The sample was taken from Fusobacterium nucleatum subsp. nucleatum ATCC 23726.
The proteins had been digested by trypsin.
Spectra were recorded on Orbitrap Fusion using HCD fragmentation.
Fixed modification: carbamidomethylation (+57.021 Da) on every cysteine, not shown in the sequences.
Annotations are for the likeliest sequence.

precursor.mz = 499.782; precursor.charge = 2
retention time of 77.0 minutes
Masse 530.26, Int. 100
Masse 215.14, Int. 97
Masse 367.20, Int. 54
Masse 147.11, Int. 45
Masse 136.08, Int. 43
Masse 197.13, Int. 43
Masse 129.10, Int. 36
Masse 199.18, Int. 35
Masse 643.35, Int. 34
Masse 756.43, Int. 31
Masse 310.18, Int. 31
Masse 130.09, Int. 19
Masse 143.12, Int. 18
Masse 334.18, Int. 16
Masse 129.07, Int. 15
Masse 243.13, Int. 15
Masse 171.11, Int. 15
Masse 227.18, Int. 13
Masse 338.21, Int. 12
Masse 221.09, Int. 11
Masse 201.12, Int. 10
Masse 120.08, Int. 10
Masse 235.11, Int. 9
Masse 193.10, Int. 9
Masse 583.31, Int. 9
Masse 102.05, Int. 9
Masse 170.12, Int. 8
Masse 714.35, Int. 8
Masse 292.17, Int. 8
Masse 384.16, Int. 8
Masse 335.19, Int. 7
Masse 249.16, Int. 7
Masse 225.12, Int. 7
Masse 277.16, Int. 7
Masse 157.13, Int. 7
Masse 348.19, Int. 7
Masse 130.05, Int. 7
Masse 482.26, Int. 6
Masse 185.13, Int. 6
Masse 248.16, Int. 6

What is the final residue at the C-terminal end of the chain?
K (lysine).

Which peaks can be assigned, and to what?
102.05 a1 | 129.10 y1-H2O | 130.09 y1-NH3 | 136.08 imm(Y) | 147.11 y1 | 193.10 internal YG-CO | 199.18 internal IL-CO | 215.14 a2 | 221.09 internal YG | 225.12 b2-H2O | 227.18 internal IL | 243.13 b2 | 249.16 internal IY-CO | 277.16 internal IY | 292.17 y2-H2O | 310.18 y2 | 334.18 internal IYG | 338.21 b3-H2O | 367.20 y3 | 384.16 internal YGY | 530.26 y4 | 643.35 y5 | 756.43 y6

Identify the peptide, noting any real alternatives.
EILIYGYK (very high)

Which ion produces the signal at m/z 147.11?
That peak, m/z 147.11, is y1: the last residue (K), charge 1+.

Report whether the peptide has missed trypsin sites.
Missed cleavages: none.

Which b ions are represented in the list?
b2.